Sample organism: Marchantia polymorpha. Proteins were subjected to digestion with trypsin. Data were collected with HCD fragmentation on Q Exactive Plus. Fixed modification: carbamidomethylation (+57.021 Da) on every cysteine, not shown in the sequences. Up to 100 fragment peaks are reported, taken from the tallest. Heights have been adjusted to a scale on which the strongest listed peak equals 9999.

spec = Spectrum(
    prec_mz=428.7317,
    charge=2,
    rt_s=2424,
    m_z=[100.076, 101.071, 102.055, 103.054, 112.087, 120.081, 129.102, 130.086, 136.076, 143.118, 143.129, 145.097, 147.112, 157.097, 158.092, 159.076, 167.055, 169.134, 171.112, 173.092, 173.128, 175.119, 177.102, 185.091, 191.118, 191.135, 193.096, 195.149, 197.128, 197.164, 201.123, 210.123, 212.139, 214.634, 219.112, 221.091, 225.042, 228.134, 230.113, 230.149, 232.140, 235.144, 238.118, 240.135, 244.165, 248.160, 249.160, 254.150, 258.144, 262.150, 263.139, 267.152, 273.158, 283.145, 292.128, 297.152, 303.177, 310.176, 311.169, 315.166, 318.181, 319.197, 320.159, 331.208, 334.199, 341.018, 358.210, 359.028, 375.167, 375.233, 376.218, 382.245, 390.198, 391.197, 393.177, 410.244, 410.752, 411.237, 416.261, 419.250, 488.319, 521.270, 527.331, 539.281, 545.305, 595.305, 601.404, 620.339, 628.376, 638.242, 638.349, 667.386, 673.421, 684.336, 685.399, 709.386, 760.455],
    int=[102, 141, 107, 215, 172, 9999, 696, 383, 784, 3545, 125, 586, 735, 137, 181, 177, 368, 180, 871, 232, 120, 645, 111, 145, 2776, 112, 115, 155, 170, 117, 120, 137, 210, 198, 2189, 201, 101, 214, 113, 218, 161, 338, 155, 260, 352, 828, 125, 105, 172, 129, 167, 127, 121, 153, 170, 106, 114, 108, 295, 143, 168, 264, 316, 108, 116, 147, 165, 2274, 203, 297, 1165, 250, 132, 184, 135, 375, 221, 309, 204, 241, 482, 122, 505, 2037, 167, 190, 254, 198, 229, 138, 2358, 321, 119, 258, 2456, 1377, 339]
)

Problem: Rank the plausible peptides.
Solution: FAVYGATK
P(correct): 0.99

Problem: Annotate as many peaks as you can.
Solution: 120.08 = immonium F | 129.10 = y1-H2O | 130.09 = y1-NH3 | 136.08 = immonium Y | 143.12 = int AV-CO | 145.10 = int AT-CO | 147.11 = y1 | 171.11 = int AV | 173.09 = int AT | 191.12 = a2 | 193.10 = int YG-CO | 219.11 = b2 | 221.09 = int YG | 230.11 = int GAT | 230.15 = y2-H2O | 235.14 = int VY-CO | 248.16 = y2 | 263.14 = int VY | 292.13 = int YGA | 318.18 = b3 | 319.20 = y3 | 320.16 = int VYG | 358.21 = y4-H2O | 376.22 = y4 | 391.20 = int AVYG | 393.18 = int YGAT | 521.27 = y5-H2O | 539.28 = y5 | 620.34 = y6-H2O | 638.35 = y6 | 709.39 = y7

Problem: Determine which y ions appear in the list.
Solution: y1, y2, y3, y4, y5, y6 and y7.